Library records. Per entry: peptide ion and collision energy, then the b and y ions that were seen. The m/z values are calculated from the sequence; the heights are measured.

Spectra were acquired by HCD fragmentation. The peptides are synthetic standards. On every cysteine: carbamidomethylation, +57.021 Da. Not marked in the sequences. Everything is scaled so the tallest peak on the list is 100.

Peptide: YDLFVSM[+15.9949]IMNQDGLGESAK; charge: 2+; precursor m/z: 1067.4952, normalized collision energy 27
147.113(9) = y1
279.098(14) = b2
305.182(12) = y3
392.182(52) = b3
491.246(33) = y5
539.250(27) = b4
661.352(40) = y7
776.378(11) = y8
872.386(9) = b7
904.437(12) = y9
985.470(11) = b8
1018.480(56) = y10
1149.521(88) = y11
1262.604(35) = y12
1409.640(11) = y13
1496.672(100) = y14
1595.740(34) = y15

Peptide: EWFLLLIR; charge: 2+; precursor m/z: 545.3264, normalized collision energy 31
175.119(19) = y1
288.203(19) = y2
316.129(16) = b2
401.287(51) = y3
463.198(3) = b3
514.371(83) = y4
627.455(71) = y5
774.524(100) = y6

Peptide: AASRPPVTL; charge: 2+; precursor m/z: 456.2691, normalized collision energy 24
132.102(25) = y1
143.081(16) = b2
230.114(1) = b3
233.150(75) = y2
242.137(2) = b5++
290.664(6) = b6++
340.198(7) = b7++
385.232(1) = y7++
386.215(16) = b4
390.722(33) = b8++
420.751(1) = y8++
429.271(1) = y4
483.267(1) = b5
526.324(14) = y5
580.320(1) = b6
679.389(100) = b7
682.425(3) = y6
769.457(36) = y7
780.436(40) = b8
840.494(4) = y8

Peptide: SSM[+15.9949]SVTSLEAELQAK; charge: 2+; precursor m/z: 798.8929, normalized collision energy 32
147.113(7) = y1
175.071(4) = b2
218.150(15) = y2
322.107(16) = b3
346.208(20) = y3
409.139(18) = b4
451.253(1) = y8++
459.293(31) = y4
508.207(5) = b5
588.335(14) = y5
609.255(4) = b6
659.372(26) = y6
696.287(1) = b7
755.377(1) = y14++
788.415(30) = y7
809.371(1) = b8
901.499(20) = y8
988.531(37) = y9
1009.451(1) = b10
1089.579(100) = y10
1138.493(1) = b11
1188.647(15) = y11
1275.679(21) = y12

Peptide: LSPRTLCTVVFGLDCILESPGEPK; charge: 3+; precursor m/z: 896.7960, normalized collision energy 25
147.113(3) = y1
201.123(5) = b2
244.166(100) = y2
373.208(3) = y3
430.230(4) = y4
465.247(5) = b8++
514.781(26) = b9++
527.282(60) = y5
564.316(21) = b10++
614.314(63) = y6
637.850(8) = b11++
666.361(20) = b12++
722.903(6) = b13++
743.357(45) = y7
780.416(10) = b14++
781.382(11) = y14++
828.440(8) = b7
830.916(6) = y15++
856.441(66) = y8
860.431(14) = b15++
916.974(10) = b16++
929.487(8) = b8
969.525(19) = y9
973.516(8) = b17++
1028.556(35) = b9
1038.037(13) = b18++
1081.553(11) = b19++
1127.624(41) = b10
1129.556(22) = y10
1223.111(17) = b22++
1244.583(34) = y11
1274.693(18) = b11
1331.714(12) = b12
1357.667(7) = y12
1414.688(21) = y13
1444.798(6) = b13
1559.825(6) = b14
1561.757(16) = y14
1660.825(6) = y15

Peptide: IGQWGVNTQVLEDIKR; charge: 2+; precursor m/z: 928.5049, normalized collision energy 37
171.113(18) = b2
175.119(51) = y1
299.171(44) = b3
303.214(11) = y2
416.298(64) = y3
485.251(7) = b4
531.325(28) = y4
542.272(14) = b5
660.367(10) = y5
773.452(43) = y6
872.520(35) = y7
1000.579(31) = y8
1101.626(43) = y9
1215.669(100) = y10
1314.738(21) = y11
1371.759(89) = y12
1557.838(28) = y13

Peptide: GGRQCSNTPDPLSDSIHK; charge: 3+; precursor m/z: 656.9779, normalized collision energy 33
147.113(54) = y1
284.172(24) = y2
399.210(12) = b4
431.185(26) = b8++
448.745(36) = y8++
484.288(20) = y4
554.785(15) = y10++
599.315(18) = y5
605.309(16) = y11++
646.273(14) = b6
686.347(45) = y6
760.315(32) = b7
861.363(50) = b8
896.484(100) = y8
1011.511(18) = y9
1073.443(23) = b10
1108.563(32) = y10

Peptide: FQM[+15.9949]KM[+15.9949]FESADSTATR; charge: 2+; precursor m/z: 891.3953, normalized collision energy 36
175.119(18) = y1
276.134(95) = b2
276.167(7) = y2
423.170(18) = b3
535.283(86) = y5
650.310(19) = y6
680.314(7) = y12++
721.348(21) = y7
808.380(74) = y8
937.422(50) = y9
1084.491(100) = y10
1231.526(18) = y11